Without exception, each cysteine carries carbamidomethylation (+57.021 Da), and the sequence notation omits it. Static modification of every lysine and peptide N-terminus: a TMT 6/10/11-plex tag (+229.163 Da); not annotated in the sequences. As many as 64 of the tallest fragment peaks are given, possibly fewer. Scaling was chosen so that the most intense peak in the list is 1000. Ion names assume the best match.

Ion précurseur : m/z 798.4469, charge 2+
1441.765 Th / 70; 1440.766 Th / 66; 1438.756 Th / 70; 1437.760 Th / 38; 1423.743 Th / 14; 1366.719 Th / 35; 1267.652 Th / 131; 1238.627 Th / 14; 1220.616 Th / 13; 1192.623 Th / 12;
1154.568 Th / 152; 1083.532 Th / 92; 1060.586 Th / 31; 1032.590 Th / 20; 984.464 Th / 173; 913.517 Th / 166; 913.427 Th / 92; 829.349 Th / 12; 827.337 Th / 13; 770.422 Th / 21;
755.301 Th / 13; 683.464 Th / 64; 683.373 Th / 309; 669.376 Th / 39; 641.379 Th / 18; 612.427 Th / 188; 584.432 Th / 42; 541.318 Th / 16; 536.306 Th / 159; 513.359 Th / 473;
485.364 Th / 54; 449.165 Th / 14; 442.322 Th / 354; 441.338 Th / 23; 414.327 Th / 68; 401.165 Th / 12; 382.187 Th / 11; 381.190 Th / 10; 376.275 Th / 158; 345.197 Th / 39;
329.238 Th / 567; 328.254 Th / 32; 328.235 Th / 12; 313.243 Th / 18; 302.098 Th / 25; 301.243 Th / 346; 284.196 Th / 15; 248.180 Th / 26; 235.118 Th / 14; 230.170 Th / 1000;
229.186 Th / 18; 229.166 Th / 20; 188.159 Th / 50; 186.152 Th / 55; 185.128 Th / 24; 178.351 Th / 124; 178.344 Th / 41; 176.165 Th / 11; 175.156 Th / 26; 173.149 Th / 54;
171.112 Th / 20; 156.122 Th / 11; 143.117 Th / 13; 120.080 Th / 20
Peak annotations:
m/z 376.275: y1
m/z 536.306: y2
m/z 683.373: y3
m/z 913.427: y5
m/z 984.464: y6
m/z 1083.532: y7
m/z 1154.568: y8
m/z 1267.652: y9
m/z 329.238: b1
m/z 442.322: b2
m/z 513.359: b3
m/z 612.427: b4
m/z 683.464: b5
m/z 913.517: b7
m/z 1060.586: b8
m/z 1220.616: b9
m/z 301.243: a1
m/z 414.327: a2
m/z 485.364: a3
m/z 584.432: a4
m/z 1032.590: a8
m/z 1192.623: a9
m/z 143.117: int. AV-CO
m/z 171.112: int. AV
m/z 185.128: int. IA
m/z 284.196: int. IAV
m/z 302.098: int. ADD
m/z 401.165: int. VADD
m/z 449.165: int. ADDF
m/z 120.080: immonium F
m/z 230.170: whole tag
Proposed sequence: VIAVADDFCK - 0.99
Molecular formula: C66[13C]8H120N14[15N]2O20S | Theoretical neutral mass: 1594.8795 Da | Mass error: -0.1 ppm | Share of listed intensity explained: 82% | Cleavages seen: 8 of 9 | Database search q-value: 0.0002 | Measured neutral mass: 1594.879 Da | Order not fixed by the main ion series: none

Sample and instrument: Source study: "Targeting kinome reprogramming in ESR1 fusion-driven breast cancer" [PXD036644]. Species in the dataset: Homo sapiens and Mus musculus. Proteins were digested with trypsin. Acquired on LTQ Orbitrap with HCD.